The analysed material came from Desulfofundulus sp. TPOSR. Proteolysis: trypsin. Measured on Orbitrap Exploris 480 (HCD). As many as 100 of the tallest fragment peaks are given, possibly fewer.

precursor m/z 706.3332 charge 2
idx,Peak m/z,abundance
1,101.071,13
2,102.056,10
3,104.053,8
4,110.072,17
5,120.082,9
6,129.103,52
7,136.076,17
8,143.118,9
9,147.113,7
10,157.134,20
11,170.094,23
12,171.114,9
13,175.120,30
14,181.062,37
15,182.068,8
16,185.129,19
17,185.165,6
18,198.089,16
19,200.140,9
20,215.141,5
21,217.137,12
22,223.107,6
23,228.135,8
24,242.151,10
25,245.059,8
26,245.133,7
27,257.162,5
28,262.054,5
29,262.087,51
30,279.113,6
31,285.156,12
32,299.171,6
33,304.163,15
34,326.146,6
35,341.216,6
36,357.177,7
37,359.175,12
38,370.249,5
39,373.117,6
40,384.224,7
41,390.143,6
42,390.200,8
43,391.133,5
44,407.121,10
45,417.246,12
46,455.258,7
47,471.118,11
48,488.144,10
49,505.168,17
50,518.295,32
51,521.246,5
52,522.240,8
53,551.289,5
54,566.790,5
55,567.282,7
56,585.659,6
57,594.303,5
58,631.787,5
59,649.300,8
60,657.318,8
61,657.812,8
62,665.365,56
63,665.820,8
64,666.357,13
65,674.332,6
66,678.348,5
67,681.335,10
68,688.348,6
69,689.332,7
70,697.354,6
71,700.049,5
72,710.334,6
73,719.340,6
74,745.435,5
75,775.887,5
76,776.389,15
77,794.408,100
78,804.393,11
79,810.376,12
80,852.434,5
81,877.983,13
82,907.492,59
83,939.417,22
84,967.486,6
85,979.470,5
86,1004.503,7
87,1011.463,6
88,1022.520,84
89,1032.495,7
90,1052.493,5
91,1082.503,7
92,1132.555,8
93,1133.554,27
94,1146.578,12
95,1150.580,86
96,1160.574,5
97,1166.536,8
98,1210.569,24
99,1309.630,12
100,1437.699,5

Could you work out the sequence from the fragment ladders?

Precursor at m/z 706.3332 and 2+, hence neutral mass 1410.652 Da.

The y ladder begins at 19.018 (water plus a proton) and is read from the C-terminus:
y1 175.120: +156.102 = R
y2 304.163: +129.043 = E
y3 417.246: +113.083 = L/I
y4 518.295: +101.049 = T
y5 665.365: +147.070 = F
y6 794.408: +129.043 = E
y7 907.492: +113.084 = L/I
y8 1022.520: +115.028 = D
y9 1150.580: +128.060 = Q
Taking the last y ion from MH+ leaves 261.08 = possibly M(+15.99) + N

For the b series, read from the N-terminus and start from a proton (1.007):
b2 262.087: +261.080 = possibly M(+15.99) + N
b3 390.143: +128.056 = Q
b4 505.168: +115.025 = D

From these steps alone: <gap 261.080>QDLEFTLER. L stands for leucine or isoleucine, which have the same mass.

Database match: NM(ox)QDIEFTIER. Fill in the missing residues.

261.080 Da is NM(ox), whose residues add up to 261.078.
Total: 1410.645 Da calculated, 1410.652 Da from the precursor.

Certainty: firm, 99%
Assignments:
y1	175.120
y2	304.163
y3	417.246
y4	518.295
y5	665.365
y6	794.408
y7	907.492
y8	1022.520
y9	1150.580
b2	262.087
b3	390.143
b4	505.168
y6-H2O	776.389
y8-H2O	1004.503
y9-NH3	1133.554
y9-H2O++	566.790
y9-NH3++	567.282
b2-CH4SO	198.089
b2-NH3	245.059
b3-CH4SO	326.146
b3-NH3	373.117
b4-NH3	488.144
precursor-CH4SO++	674.332
internal TI	215.141
internal QDI	357.177
imm Q	101.071
imm E	102.056
imm M	104.053
imm F	120.082
Likely interfering peptide: LAGGVAVIQVGAATETEM(ox)KEK [z=3] - y1 147.113, b2 185.129, b3 242.151, b4 299.171, y4 551.289, y8 1011.463, y9 1082.503, y11 1210.569, y12 1309.630, y13 1437.699